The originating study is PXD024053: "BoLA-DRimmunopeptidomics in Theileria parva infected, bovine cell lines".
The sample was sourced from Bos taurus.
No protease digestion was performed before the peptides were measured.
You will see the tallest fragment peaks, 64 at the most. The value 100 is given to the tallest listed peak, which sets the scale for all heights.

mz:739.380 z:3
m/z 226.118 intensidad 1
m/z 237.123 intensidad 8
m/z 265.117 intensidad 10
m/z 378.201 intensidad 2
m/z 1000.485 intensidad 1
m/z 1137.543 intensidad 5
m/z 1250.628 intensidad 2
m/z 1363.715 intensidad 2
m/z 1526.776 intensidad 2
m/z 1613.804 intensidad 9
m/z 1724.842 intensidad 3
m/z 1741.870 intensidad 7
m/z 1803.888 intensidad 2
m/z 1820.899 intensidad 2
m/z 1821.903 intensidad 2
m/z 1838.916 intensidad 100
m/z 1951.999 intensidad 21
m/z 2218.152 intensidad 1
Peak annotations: internal PQ 226.12, a2 237.12, b2 265.12, b3 378.20, y8 1000.49, y9 1137.54, y10 1250.63, y11 1363.72, y12 1526.78, y14-NH3 1724.84, y14 1741.87, y15-H2O 1820.90, y15-NH3 1821.90, y15 1838.92, y16 1952.00
Match: TYLPQSYLIHEHMVITDR - 99%
Mods: none | Molecular formula: C100H154N26O29S | Calculated monoisotopic mass: 2215.1096 Da | Intensity explained: 94% | Bond coverage: 8 of 17 | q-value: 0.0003 | From protein: Integral membrane protein 2B (ITM2B, Q3T0P7) | Position in protein: 191-208 | Organism: Bos taurus | Measured neutral mass: 2215.118 Da